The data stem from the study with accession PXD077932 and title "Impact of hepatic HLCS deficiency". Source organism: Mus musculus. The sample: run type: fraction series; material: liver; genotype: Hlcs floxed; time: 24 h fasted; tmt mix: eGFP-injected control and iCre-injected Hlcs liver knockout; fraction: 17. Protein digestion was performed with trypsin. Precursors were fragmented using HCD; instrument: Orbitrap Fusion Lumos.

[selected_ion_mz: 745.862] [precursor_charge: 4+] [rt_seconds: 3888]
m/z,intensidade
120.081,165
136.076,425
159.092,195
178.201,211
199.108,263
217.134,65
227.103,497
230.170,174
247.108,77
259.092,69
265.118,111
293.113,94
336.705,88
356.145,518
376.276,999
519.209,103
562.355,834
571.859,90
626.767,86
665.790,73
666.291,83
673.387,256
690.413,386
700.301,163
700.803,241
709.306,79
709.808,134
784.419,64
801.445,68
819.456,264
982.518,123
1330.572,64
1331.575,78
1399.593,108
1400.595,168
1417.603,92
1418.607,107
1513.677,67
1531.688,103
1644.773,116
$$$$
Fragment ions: 376.276 = y1; 562.355 = y2; 690.413 = y3; 819.456 = y4; 982.518 = y5; 1330.572 = b12; 665.790 = b12++; 1417.603 = b13; 709.306 = b13++; 673.387 = y3-NH3; 801.445 = y4-H2O; 1399.593 = b13-H2O; 700.301 = b13-H2O++; 217.134 = a2; 199.108 = int. PT; 227.103 = int. PE; 259.092 = int. EE; 265.118 = int. EY-CO; 293.113 = int. EY; 356.145 = int. PEE; 519.209 = int. PEEY; 120.081 = F immonium; 136.076 = Y immonium; 159.092 = W immonium; 230.170 = tag ion; 666.291 = b12++ M+1; 700.803 = b13-H2O++ M+1; 709.808 = b13++ M+1; 1331.575 = b12 M+1; 1400.595 = b13-H2O M+1; 1418.607 = b13 M+1
Best hit: FPTLEHC(+57.02)TTGGESLLPEEYEQWK(+229.16)
Assignment confidence: fairly confident, 90%
Competing matches: none close
Formula: C131[13C]4H199N30[15N]O43S
Calculated monoisotopic mass: 2979.4163 Da
Matched intensity: 89%
Protein: Acyl-coenzyme A synthetase ACSM1, mitochondrial (Acsm1, Q91VA0)
Organism: Mus musculus
Order taken from the database: F1-E12, L14-E18